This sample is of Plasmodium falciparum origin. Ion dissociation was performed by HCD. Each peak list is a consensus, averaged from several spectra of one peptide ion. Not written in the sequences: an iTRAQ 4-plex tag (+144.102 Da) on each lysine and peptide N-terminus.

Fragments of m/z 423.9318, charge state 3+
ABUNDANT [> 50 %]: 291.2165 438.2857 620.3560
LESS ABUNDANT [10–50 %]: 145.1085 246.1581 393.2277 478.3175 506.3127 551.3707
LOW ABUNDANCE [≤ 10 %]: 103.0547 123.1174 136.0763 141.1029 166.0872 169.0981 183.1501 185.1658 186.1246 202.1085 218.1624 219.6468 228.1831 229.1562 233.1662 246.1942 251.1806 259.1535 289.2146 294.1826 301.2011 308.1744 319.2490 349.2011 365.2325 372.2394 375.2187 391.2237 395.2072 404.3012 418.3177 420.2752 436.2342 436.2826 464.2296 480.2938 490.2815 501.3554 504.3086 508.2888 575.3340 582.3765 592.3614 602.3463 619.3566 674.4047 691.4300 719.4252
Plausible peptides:
#1 TFLNVIFK: very strong
Mods: only the fixed ones; Theoretical neutral mass: 1268.7736 Da; Intensity explained: 80%; Residues whose order the peaks leave open: none
Identified fragments: 145.1085 tag ion | 218.1624 a1 | 219.6468 y2++ | 246.1581 b1 | 291.2165 y1 | 365.2325 a2 | 375.2187 b2-H2O | 393.2277 b2 | 420.2752 y2-H2O | 438.2857 y2 | 478.3175 a3 | 504.3086 y7-NH3++ | 506.3127 b3 | 551.3707 y3 | 592.3614 a4 | 602.3463 b4-H2O | 620.3560 b4 | 691.4300 a5 | 719.4252 b5